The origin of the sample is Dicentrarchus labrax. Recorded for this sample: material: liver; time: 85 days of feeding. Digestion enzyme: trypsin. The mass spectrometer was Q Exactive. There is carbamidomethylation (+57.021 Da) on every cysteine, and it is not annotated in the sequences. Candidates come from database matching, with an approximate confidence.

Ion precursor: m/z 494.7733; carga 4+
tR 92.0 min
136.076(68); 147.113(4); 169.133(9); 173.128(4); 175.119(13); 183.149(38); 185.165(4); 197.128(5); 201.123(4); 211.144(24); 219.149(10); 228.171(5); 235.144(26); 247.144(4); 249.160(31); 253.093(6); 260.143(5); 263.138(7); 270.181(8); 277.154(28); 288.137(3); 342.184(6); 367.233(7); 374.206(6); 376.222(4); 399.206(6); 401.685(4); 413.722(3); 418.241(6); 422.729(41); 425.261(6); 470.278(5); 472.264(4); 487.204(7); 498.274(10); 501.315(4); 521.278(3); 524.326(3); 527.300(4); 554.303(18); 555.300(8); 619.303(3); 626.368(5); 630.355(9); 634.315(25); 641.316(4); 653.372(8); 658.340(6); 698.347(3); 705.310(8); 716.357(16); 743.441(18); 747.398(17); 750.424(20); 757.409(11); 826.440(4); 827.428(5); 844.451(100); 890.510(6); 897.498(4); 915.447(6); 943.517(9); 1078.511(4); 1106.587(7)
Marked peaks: y_1 +K at 147.11; y_3 +RD at 418.24; y_5 +TD at 634.32; y_6 +L at 747.40; y_6^2 at 374.21; y_7 +P at 844.45; y_7^2 at 422.73; y_8 +V at 943.52; y_8^2 at 472.26; y_9 +Y at 1106.59; b_2 +MK at 260.14; b_4 +PL at 470.28; b_6 +MG at 658.34; b_7 +V at 757.41; y_7-18 at 826.44; y_7-17 at 827.43; y_7-18^2 at 413.72; b_6-17 at 641.32; VP-28 internal at 169.13; PL-28 internal at 183.15; VP internal at 197.13; PL internal at 211.14; YV-28 internal at 235.14; IY-28 internal at 249.16; YV internal at 263.14; GVI internal at 270.18; IY internal at 277.15; MGV internal at 288.14; PLM internal at 342.18; VIY internal at 376.22; PLMG internal at 399.21; PLMGV internal at 498.27; PLTDRD internal at 698.35; Imm-Y at 136.08
Peptide: MKPLMGVIYVPLTDRDK
Match confidence: 99%
Modified residues: none
Theoretical neutral mass: 1975.0635 Da
Precursor error: +0.3 ppm
Explained intensity: 71%
Bond coverage: 11 of 16
Stretches of unproven order: M1-K2, P3-L4, M5-G6, T13-D14, R15-D16